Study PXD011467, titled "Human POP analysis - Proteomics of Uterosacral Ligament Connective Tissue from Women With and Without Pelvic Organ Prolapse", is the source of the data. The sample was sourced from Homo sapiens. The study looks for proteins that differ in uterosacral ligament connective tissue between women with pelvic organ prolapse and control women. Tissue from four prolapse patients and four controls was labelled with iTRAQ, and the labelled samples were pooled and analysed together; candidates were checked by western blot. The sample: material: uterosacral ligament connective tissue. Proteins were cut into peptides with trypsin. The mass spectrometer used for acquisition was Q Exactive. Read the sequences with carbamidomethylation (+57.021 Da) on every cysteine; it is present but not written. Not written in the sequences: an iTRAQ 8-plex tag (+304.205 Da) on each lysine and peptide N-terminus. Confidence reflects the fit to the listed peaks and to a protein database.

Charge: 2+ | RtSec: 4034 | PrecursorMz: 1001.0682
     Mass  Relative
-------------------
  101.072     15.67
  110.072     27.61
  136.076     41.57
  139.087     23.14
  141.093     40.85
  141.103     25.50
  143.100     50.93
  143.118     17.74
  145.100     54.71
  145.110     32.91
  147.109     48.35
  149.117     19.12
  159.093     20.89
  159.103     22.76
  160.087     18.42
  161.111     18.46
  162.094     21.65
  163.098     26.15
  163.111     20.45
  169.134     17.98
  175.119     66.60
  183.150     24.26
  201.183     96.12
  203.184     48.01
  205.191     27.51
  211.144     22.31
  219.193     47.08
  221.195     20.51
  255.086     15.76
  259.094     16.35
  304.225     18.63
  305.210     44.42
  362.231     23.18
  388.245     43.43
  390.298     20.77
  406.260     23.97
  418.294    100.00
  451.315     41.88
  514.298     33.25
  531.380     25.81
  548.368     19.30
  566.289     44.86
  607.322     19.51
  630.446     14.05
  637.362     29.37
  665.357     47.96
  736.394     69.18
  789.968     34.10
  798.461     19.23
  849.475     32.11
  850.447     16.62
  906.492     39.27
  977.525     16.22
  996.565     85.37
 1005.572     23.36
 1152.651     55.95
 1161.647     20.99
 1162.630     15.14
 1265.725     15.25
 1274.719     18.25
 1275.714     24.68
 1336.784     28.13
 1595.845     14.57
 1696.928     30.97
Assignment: TCVAIGVPTPIINWR
Confidence: confident
Runners-up: nothing close
PTMs: only the fixed ones | Calculated mass: 2000.1184 Da | Error: +1.7 ppm | Explained intensity: 32% | Bonds covered: 9 of 14 | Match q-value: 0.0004 | Protein match: Basement membrane-specific heparan sulfate proteoglycan core protein (HSPG2, P98160) | Protein's organism: Homo sapiens | Cleavage: one end was not made by the enzyme | Stretches of unproven order: P8-T9, P10-W14
Identified fragments: y(8) (996.57); b(4) (736.39); y(1) (175.12); y(10) (1152.65); b(3) (665.36); b(2) (566.29); tag ion (305.21); b(6) (906.49); b(5) (849.48); a(3) (637.36); y(12) (1336.78); b(1) (406.26); b(7) (1005.57); imm W (159.09); y(6) (798.46); y(11) (1265.73); y(14) (1595.85)